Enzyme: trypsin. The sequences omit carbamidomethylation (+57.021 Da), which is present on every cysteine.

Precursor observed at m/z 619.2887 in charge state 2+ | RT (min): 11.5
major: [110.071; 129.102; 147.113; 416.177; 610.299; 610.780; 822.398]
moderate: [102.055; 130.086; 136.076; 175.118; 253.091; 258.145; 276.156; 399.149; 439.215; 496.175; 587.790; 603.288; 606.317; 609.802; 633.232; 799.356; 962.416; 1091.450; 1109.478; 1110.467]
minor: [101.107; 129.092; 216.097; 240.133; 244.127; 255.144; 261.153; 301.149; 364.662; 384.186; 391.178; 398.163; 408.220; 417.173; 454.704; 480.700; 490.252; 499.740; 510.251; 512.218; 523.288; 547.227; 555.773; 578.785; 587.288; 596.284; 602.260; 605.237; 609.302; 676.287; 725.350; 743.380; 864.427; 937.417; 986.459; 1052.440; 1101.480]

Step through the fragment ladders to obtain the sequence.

Precursor m/z 619.2887, charge 2+, neutral mass 1236.563 Da.

y series | from C-terminus | start H2O + H+ (19.018):
y1 147.113: +128.095 = K
y2 276.156: +129.043 = E
y3 439.215: +163.059 = Y
y4 510.251: +71.036 = A
y6 725.350: +215.099 = a gap, perhaps N + T, or Q + S
y7 822.398: +97.048 = P
y8 937.417: +115.019 = D
y9 1052.440: +115.023 = D
y10 1109.478: +57.038 = G
Gap between the last y ion and the whole peptide (MH+): 128.09 = K

b ions, from the N-terminus, starting at a proton (1.007):
b? 301.149: +300.142 = a gap, perhaps H + Y, or N + W
b? 416.177: +115.028 = D
b? 799.356: +383.179 = an open gap
b? 962.416: +163.060 = Y
b? 1091.450: +129.034 = E
Last b ion to whole peptide (MH+, less water): 128.11 = K

These steps get as far as KGDDP[215.099 Da]AYEK, leaving the gaps open.

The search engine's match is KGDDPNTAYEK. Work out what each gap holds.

215.099 Da is NT, whose residues add up to 215.091.
Its calculated mass is 1236.562 Da, and the precursor gives 1236.563.

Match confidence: firm
Fragment ions:
129.10,y1-H2O
822.40,y7
416.18,b4
147.11,y1
610.78,precursor-NH3++
136.08,immonium Y
1109.48,y10
130.09,y1-NH3
799.36,b8
276.16,y2
258.15,y2-H2O
962.42,b9
1091.45,b10
439.22,y3
399.15,b4-NH3
102.06,immonium E
301.15,b3
937.42,y8
216.10,int(NT)
101.11,a1
676.29,int(PNTAYE)
364.66,b7++
510.25,y4
384.19,int(PNTA)
398.16,b4-H2O
391.18,b8-H2O++
1052.44,y9
725.35,y6